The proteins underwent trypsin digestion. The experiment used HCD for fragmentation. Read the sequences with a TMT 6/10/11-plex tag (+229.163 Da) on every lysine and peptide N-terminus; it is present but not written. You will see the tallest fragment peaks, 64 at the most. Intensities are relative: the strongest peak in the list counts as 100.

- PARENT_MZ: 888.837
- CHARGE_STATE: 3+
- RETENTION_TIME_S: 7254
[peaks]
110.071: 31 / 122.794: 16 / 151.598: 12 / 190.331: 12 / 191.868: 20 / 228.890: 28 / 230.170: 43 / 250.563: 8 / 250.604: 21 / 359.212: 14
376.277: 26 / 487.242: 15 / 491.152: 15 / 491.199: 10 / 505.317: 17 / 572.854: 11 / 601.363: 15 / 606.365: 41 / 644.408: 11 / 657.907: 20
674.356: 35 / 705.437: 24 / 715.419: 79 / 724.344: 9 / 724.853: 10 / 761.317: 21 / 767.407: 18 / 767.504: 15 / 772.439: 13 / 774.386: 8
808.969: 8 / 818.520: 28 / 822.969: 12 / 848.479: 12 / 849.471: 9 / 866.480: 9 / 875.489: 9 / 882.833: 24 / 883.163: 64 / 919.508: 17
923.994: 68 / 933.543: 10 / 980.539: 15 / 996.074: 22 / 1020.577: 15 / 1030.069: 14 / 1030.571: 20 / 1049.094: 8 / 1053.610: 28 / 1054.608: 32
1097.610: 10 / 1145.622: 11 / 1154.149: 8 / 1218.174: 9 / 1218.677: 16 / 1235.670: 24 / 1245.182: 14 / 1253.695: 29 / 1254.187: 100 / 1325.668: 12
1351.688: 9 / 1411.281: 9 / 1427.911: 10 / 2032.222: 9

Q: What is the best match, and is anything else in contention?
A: ELSDKLGLDNTSDIVTEK
How sure: very high
Could also be: none found

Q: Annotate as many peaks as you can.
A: y1 = 376.28, y2 = 505.32, y3 = 606.37, y4 = 705.44, y5 = 818.52, y6 = 933.54, y7 = 1020.58, y9 = 1235.67, y14²⁺ = 996.07, b1 = 359.21, b4 = 674.36, b6²⁺ = 572.85, b7²⁺ = 601.36, b8²⁺ = 657.91, b9²⁺ = 715.42, b10²⁺ = 772.44, b11²⁺ = 822.97, b12²⁺ = 866.48, b13²⁺ = 923.99, b14²⁺ = 980.54, b15²⁺ = 1030.07, prec-H2O³⁺ = 882.83, prec-NH3³⁺ = 883.16, cleaved tag = 230.17, b15²⁺ isotope = 1030.57

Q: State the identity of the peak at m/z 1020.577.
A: Ion: y7. m/z: 1020.577. Corresponds to the last 7 residues (SDIVTEK), charge 1+.

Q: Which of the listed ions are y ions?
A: y1, y2, y3, y4, y5, y6, y7, y9 and y14.